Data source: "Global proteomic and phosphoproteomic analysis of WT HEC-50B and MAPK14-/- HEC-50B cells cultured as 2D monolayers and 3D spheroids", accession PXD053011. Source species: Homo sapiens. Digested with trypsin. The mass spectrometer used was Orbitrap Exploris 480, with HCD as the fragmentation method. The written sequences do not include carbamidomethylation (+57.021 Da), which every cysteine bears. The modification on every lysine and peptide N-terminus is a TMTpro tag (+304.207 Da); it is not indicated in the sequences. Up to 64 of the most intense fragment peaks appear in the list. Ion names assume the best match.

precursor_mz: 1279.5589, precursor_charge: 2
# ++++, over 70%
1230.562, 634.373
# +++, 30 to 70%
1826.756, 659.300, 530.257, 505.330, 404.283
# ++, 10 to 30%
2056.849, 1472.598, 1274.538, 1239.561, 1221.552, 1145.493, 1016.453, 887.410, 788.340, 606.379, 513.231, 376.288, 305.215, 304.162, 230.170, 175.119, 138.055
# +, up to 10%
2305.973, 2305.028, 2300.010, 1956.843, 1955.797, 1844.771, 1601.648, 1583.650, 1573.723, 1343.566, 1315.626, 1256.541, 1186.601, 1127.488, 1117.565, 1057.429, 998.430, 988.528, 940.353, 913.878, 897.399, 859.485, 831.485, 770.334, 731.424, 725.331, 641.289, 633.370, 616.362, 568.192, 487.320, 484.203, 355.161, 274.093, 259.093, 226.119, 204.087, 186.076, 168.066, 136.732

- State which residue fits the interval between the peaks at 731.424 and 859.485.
  For a gap of 128.061, the match is glutamine (Q), with residue mass 128.059.

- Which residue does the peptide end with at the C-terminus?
  Arginine, i.e. R.

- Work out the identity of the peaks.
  {"175.119": "y(1) +R", "304.162": "y(2) +E", "530.257": "y(4) +PE", "659.300": "y(5) +E", "788.340": "y(6) +E", "887.410": "y(7) +V", "1016.453": "y(8) +E", "1145.493": "y(9) +E", "1274.538": "y(10) +E", "404.283": "b(1) +V", "505.330": "b(2) +T", "634.373": "b(3) +E", "731.424": "b(4) +P", "859.485": "b(5) +Q", "988.528": "b(6) +E", "1117.565": "b(7) +E", "513.231": "y(4)-NH3", "641.289": "y(5)-H2O", "770.334": "y(6)-H2O", "1127.488": "y(9)-H2O", "1343.566": "y(11)-H3PO4", "1472.598": "y(12)-H3PO4", "1601.648": "y(13)-H3PO4", "1826.756": "y(15)-H3PO4", "913.878": "y(15)-H3PO4 2+", "1955.797": "y(16)-H3PO4", "2056.849": "y(17)-H3PO4", "487.320": "b(2)-H2O", "616.362": "b(3)-H2O", "1186.601": "b(8)-H3PO4", "1315.626": "b(9)-H3PO4", "1573.723": "b(11)-H3PO4", "376.288": "a(1)", "606.379": "a(3)", "831.485": "a(5)", "1230.562": "precursor-H3PO4 2+", "226.119": "internal-PQ", "259.093": "internal-EE", "355.161": "internal-EPQ", "484.203": "internal-EPQE", "305.215": "intact tag"}

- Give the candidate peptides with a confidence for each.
  VTEPQEES[Phospho]EEEVEEPEER (confidence 0.99)